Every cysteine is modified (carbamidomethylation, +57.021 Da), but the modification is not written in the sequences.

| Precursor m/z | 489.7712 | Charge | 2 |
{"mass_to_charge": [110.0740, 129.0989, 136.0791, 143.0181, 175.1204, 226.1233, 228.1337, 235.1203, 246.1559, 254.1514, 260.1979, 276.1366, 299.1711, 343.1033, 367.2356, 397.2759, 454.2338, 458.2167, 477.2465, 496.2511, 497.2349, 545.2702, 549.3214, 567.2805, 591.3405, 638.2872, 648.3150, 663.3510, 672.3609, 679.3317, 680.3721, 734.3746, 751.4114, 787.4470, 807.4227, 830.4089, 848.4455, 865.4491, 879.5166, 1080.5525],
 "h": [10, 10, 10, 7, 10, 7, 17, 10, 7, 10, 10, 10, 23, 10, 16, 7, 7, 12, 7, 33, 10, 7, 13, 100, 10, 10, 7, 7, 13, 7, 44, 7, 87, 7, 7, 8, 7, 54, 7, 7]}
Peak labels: 175.1204 y1, 246.1559 y2, 496.2511 y4, 680.3721 y6, 751.4114 y7, 865.4491 y8, 228.1337 b2, 299.1711 b3, 663.3510 y6-NH3, 734.3746 y7-NH3
Match: INALASYAR
Chance of being right: 99%
Modified residues: none | Molecular formula: C43H71N13O13 | Calculated monoisotopic mass: 977.5294 Da | Share of listed intensity explained: 45% | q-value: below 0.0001

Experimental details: Taxonomy: Cyprinus carpio. Sample conditions: material: skin mucus; treatment: Ichthyophthirius multifiliis exposure by cohabitation; time: 1 day post-exposure; group: exposed 1 day. The peptides result from digestion with trypsin. Run on TripleTOF 5600.